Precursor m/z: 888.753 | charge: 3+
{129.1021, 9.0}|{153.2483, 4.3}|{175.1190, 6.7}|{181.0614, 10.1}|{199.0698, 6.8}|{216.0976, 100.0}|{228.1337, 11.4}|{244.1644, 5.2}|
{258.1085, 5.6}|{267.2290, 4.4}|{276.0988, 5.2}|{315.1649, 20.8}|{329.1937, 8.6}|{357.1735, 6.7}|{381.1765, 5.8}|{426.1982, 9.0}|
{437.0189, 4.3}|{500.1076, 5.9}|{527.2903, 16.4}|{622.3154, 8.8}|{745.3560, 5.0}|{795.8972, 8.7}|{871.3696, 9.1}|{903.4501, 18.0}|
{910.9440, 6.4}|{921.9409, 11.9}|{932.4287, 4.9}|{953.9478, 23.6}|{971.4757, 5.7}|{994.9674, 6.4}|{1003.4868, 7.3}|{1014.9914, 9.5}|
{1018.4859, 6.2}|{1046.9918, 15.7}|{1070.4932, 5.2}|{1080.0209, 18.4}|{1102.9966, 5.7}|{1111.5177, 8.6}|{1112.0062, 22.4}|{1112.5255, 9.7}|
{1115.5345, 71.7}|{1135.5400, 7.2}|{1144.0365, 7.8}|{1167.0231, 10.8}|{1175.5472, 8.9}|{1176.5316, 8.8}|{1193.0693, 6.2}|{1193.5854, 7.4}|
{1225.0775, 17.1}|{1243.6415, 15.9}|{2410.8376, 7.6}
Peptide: SQVQESVSNDTM[Oxidation]VKPDSSTTPTPGR
Certainty: near certain
Also possible: none
Modifications: oxidation on M12 | Backbone bonds with an ion: 15 of 24 | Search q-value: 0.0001 | Protein's organism: Arabidopsis thaliana | Order not fixed by the main ion series: S1-Q2, S8-D10, M12-V13, S17-T20, P21-T22, P23-G24
Peak labels:
| m/z | ion |
|---|---|
| 216.0976 | b2 |
| 1115.5345 | y11 |
| 953.9478 | y18(2+) |
| 315.1649 | b3 |
| 903.4501 | y9 |
| 1225.0775 | y23(2+) |
| 527.2903 | y5 |
| 1243.6415 | y12 |
| 1046.9918 | y20(2+) |
| 921.9409 | y18-64(2+) |
| 228.1337 | internal QV |
| 1167.0231 | y22-17(2+) |
| 1014.9914 | y20-64(2+) |
| 426.1982 | b4-17 |
| 1175.5472 | y22(2+) |
| 622.3154 | y12(2+) |
| 795.8972 | y15(2+) |
| 329.1937 | y3 |
| 1111.5177 | y21(2+) |
| 1003.4868 | y19(2+) |
| 199.0698 | b2-17 |
| 175.1190 | y1 |
| 994.9674 | y19-17(2+) |
| 1018.4859 | y10 |
| 971.4757 | y19-64(2+) |
| 1102.9966 | y21-17(2+) |
| 258.1085 | internal QE |
| 745.3560 | y14(2+) |

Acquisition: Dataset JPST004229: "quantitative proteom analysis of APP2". Derived from Arabidopsis thaliana. The digesting enzyme was trypsin. Fragmentation was carried out by HCD, with Orbitrap Exploris 480 as the instrument.